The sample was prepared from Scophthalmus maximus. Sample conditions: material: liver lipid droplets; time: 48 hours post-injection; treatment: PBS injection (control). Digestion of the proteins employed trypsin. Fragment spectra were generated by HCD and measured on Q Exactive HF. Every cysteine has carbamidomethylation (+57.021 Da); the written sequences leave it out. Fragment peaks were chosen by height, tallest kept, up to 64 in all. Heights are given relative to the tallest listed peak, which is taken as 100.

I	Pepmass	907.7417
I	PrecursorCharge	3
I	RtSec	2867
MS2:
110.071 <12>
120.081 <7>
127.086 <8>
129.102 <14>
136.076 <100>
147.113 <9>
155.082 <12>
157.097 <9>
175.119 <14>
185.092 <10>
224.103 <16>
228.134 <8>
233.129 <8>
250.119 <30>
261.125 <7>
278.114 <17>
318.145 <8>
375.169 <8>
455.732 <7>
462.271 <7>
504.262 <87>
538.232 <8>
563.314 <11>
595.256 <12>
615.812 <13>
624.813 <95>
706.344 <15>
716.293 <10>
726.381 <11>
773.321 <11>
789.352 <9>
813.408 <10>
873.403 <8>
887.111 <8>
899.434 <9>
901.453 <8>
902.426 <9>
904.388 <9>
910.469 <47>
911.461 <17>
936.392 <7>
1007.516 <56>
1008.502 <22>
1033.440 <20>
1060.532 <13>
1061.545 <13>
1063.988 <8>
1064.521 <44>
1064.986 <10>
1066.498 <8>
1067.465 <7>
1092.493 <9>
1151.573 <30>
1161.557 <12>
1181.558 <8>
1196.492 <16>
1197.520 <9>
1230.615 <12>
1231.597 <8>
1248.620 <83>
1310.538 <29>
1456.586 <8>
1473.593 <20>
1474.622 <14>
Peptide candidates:
1. NYPYGPPGGYDEYPSGPPSYTSLSR 99%
Formula: C124H169N29O41
Calculated mass: 2720.2031 Da
Precursor mass error: +0.1 ppm
Share of listed intensity explained: 73%
Bond coverage: 16 of 24
Observed mass: 2720.203 Da
Order not fixed by the main ion series: N1-Y2, G8-E12, S22-S24
Peak assignments: int GP-CO = 127.086 | immonium Y = 136.076 | int GP = 155.082 | int PS-CO = 157.097 | y1 = 175.119 | int PS = 185.092 | int YP-CO = 233.129 | a2 = 250.119 | int YP = 261.125 | b2 = 278.114 | int PYG = 318.145 | b3 = 375.169 | y8(2+) = 455.732 | y4 = 462.271 | y9(2+) = 504.262 | b4 = 538.232 | y5 = 563.314 | b5 = 595.256 | y12-H2O(2+) = 615.812 | y12(2+) = 624.813 | y13(2+) = 706.344 | y6 = 726.381 | b7 = 789.352 | y7 = 813.408 | y8 = 910.469 | y9 = 1007.516 | y20(2+) = 1063.988 | y10 = 1064.521 | y21(2+) = 1092.493 | y11 = 1151.573 | y12-H2O = 1230.615 | y12-NH3 = 1231.597 | y12 = 1248.620 | b12 = 1310.538 | b13-NH3 = 1456.586 | b13 = 1473.593